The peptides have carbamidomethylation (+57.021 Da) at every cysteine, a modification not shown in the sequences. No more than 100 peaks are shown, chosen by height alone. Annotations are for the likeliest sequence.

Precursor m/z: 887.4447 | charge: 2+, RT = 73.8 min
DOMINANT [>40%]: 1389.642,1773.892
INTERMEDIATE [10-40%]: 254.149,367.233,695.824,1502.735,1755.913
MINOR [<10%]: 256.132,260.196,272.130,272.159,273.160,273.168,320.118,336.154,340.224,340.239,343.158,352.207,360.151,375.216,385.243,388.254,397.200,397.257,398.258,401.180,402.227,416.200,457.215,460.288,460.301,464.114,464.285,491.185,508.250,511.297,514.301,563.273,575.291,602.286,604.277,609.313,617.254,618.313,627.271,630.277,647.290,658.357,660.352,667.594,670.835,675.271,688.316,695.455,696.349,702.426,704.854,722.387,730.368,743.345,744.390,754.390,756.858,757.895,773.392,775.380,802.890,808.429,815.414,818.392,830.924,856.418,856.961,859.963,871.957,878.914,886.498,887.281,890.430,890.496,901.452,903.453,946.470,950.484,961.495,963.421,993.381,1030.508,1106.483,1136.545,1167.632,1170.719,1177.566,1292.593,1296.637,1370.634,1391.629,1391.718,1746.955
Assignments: [(254.15, "b3-H2O"), (260.20, "y2"), (272.16, "b3"), (367.23, "b4-H2O"), (385.24, "b4"), (397.26, "y3"), (464.29, "b5-H2O"), (511.30, "y4"), (617.25, "internal PDFEQ"), (658.36, "y5"), (743.35, "y12-NH3 2+"), (744.39, "b7"), (773.39, "y6"), (878.91, "parent-NH3 2+"), (901.45, "y7"), (1030.51, "y8"), (1177.57, "y9"), (1292.59, "y10"), (1389.64, "y11"), (1502.74, "y12")]
First choice: GITLPDFEQDFNHIK (confidence 0.99)
PTMs: none | Theoretical neutral mass: 1772.8733 Da | Protein: Susd and RagB outer membrane lipoprotein (SAMN05444388_10227, A0A1M5IBB6) | Protein positions: 34-48 | Measured neutral mass: 1772.875 Da

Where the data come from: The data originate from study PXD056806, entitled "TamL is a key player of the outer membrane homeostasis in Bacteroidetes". Sample species: Flavobacterium johnsoniae. Sample details: medium: CYE medium. Digestion enzyme: trypsin. Measurements were performed with timsTOF Pro as the instrument.